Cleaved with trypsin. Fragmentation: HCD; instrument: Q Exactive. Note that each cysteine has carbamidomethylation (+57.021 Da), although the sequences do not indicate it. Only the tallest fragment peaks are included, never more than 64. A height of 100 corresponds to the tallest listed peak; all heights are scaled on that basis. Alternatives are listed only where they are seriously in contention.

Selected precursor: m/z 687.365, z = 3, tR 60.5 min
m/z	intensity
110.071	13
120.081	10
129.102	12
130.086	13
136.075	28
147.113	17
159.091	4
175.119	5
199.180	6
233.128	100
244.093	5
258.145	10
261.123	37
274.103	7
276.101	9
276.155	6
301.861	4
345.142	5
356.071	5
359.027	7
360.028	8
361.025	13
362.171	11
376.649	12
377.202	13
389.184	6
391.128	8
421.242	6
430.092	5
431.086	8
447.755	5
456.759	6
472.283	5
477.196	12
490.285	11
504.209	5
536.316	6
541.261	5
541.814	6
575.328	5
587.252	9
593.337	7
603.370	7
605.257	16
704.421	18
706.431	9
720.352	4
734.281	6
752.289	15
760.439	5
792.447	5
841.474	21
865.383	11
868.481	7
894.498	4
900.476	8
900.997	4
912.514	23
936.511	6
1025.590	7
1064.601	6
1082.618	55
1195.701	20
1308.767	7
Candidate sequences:
- PYTDGAM(ox)LIGIAHTLLTEK	99%
PTMs: oxidation on M7
Elemental formula: C92H150N22O29S
Monoisotopic mass: 2059.0660 Da
Share of listed intensity explained: 80%
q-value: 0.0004
Neutral mass: 2059.073 Da
Order not fixed by the main ion series: P1-Y2, G5-A6
Matched peaks:
H immonium: 110.071
y1-H2O: 129.102
y1-NH3: 130.086
Y immonium: 136.075
y1: 147.113
a2: 233.128
int(DGA): 244.093
y2-H2O: 258.145
b2: 261.123
int(TDG): 274.103
int(GAM(ox)): 276.101
y2: 276.155
int(TDGA): 345.142
b3: 362.171
y3: 377.202
int(GAM(ox)L): 389.184
int(DGAM(ox)): 391.128
y7++: 421.242
y8-H2O++: 447.755
y8++: 456.759
b4: 477.196
y4: 490.285
y10++: 541.814
b6-H2O: 587.252
y5: 603.370
b6: 605.257
y6: 704.421
b14-H2O++: 720.352
b7-H2O: 734.281
b7: 752.289
y15-CH4SO++: 760.439
y15++: 792.447
y7: 841.474
b8: 865.383
y17-CH4SO++: 868.481
y8-H2O: 894.498
y17++: 900.476
y8: 912.514
y9: 1025.590
y10-H2O: 1064.601
y10: 1082.618
y11: 1195.701